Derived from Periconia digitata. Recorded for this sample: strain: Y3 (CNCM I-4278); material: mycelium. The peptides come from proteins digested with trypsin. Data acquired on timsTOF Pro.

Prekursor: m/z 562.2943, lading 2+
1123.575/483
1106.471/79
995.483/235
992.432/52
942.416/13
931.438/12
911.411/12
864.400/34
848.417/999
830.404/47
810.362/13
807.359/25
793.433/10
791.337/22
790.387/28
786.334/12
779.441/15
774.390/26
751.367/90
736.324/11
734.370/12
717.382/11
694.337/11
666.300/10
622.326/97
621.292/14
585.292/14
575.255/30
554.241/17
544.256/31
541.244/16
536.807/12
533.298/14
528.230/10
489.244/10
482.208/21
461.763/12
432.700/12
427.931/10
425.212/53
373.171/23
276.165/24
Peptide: KFPEGTAFAR
Match confidence: 90%
Assigned peaks:
- 489.244: y9-H2O++
- 622.326: y6
- 751.367: y7
- 830.404: y8-H2O
- 848.417: y8
- 995.483: y9